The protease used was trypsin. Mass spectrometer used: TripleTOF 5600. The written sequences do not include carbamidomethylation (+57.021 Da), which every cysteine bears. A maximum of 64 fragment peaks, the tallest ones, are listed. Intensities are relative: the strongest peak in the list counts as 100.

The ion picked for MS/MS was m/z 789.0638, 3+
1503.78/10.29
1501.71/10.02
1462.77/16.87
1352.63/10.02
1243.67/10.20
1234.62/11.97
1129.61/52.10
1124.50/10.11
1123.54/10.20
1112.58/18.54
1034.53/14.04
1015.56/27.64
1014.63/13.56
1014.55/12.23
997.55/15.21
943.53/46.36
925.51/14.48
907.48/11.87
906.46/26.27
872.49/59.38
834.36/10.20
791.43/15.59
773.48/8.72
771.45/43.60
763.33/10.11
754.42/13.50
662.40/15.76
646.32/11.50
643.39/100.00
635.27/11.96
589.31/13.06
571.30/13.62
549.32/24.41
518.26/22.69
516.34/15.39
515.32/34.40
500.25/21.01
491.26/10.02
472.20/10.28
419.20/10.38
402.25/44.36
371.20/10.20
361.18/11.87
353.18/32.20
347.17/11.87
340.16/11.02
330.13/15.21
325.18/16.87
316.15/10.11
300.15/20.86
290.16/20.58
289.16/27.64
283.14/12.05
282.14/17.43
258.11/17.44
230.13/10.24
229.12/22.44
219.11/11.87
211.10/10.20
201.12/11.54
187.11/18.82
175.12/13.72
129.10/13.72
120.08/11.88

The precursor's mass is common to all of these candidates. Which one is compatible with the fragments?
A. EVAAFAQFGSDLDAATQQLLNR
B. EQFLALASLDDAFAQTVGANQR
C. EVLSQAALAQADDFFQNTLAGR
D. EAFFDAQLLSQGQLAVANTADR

Option: A; peptide: EVAAFAQFGSDLDAATQQLLNR.

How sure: very high, 99%
Peak labels: 120.08 immonium F | 175.12 y_1 | 201.12 a_2 | 219.11 internal AF | 229.12 b_2 | 258.11 internal DAA | 282.14 b_3-H2O | 289.16 y_2 | 300.15 b_3 | 316.15 internal SDL | 347.17 internal FAQ | 353.18 b_4-H2O | 371.20 b_4 | 402.25 y_3 | 500.25 b_5-H2O | 515.32 y_4 | 518.26 b_5 | 571.30 b_6-H2O | 589.31 b_6 | 643.39 y_5 | 754.42 y_6-NH3 | 771.45 y_6 | 872.49 y_7 | 925.51 y_8-H2O | 943.53 y_8 | 997.55 y_9-NH3 | 1112.58 y_10-NH3 | 1129.61 y_10